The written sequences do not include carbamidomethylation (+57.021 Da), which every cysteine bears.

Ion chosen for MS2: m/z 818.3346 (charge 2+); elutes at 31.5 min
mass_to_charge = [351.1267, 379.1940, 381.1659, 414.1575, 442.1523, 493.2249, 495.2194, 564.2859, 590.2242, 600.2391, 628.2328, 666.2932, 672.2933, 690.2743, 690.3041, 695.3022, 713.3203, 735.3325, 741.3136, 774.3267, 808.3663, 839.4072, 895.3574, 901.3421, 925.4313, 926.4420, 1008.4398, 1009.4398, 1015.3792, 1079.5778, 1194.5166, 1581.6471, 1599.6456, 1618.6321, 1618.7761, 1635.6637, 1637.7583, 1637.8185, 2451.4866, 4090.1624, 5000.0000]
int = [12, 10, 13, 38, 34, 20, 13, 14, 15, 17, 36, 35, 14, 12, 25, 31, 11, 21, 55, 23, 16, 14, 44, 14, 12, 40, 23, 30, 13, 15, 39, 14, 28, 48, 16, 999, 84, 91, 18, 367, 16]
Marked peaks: {"a4": 414.1575, "b4": 442.1523, "y3": 493.2249, "a5": 600.2391, "b5": 628.2328, "y9(2+)": 666.2932, "a6": 713.3203, "y5": 735.3325, "b6": 741.3136, "y6": 895.3574, "b7": 901.3421, "y7": 1008.4398, "b8": 1015.3792, "y8": 1194.5166, "prec": 1635.6637}
ID: SCGHWLCNQCWK
Confidence: 90%
Elemental formula: C69H98N22O19S3; Precursor error: +0.4 ppm; Share of listed intensity explained: 59%; Residues the ladder does not order: S1-G3, C10-K12

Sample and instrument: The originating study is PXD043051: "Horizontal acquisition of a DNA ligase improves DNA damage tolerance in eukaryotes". The sample analysed here came from Adineta vaga. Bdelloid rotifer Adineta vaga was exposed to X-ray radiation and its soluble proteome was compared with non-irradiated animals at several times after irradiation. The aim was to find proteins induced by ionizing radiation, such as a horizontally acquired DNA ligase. Proteins were cut into peptides with trypsin. These spectra were measured on timsTOF Pro.